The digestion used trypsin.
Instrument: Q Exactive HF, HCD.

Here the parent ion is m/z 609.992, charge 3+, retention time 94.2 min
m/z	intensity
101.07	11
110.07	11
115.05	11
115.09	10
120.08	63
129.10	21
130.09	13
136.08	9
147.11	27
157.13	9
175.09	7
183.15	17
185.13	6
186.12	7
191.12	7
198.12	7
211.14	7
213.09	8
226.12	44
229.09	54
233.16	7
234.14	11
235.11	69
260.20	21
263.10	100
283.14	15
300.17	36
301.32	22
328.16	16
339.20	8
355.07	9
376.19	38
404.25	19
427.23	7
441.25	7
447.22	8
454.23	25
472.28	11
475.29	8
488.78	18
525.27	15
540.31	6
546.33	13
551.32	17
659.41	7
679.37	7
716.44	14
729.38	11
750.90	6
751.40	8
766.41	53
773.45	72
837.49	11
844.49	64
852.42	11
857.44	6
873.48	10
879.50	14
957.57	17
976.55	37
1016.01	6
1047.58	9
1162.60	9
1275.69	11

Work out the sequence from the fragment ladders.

The precursor appears at m/z 609.992 with charge 3+; its neutral mass is 1826.954 Da.

y ions, from the C-terminus, starting at water plus a proton (19.018):
y1 147.11: +128.09 = K
y2 260.20: +113.09 = L/I
y4 404.25: +144.05 = a gap consistent with G + S
y5 551.32: +147.07 = F
y7 766.41: +215.09 = a gap consistent with N + T, or Q + S
y8 879.50: +113.09 = L/I
y9 976.55: +97.05 = P
y10 1047.58: +71.03 = A
y11 1162.60: +115.02 = D
y12 1275.69: +113.09 = L/I
Taking the last y ion from MH+ leaves 552.27 = a stretch that the mass alone does not identify

Beginning at a proton (1.007), read the b ions from the N-terminus:
b? 115.05: +114.04 = perhaps N, or G + G
b? 229.09: +114.04 = N
b? 328.16: +99.07 = V
b? 852.42: +524.26 = a stretch that the mass alone does not identify

b 328.16 plus y 1275.69 differs from the neutral mass plus two protons by 225.12 = a gap consistent with P + Q

That gives [114.04]NV[225.12]LDAPL[215.09]F[144.05]LK; these steps do not settle the rest. Any L could be I.

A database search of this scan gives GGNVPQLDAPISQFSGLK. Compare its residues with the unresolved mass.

The gap of 114.04 is GG, calculated 114.043.
The gap of 225.12 is PQ, calculated 225.111.
The gap of 215.09 is SQ, calculated 215.091.
The gap of 144.05 is SG, calculated 144.053.
The whole peptide comes to 1826.953 Da, against 1826.954 measured.

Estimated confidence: confident
Peak labels:
- y1, 147.11
- y2, 260.20
- y4, 404.25
- y5, 551.32
- y7, 766.41
- y8, 879.50
- y9, 976.55
- y9^2, 488.78
- y10, 1047.58
- y11, 1162.60
- y12, 1275.69
- y14^2, 750.90
- b2, 115.05
- b3, 229.09
- b4, 328.16
- b9, 852.42
- y1-H2O, 129.10
- y1-NH3, 130.09
- a4, 300.17
- int(PQL), 339.20
- int(PQLD), 454.23
- int(PQLDA), 525.27
- Imm-Q, 101.07
- Imm-F, 120.08
- y14^2 13C, 751.40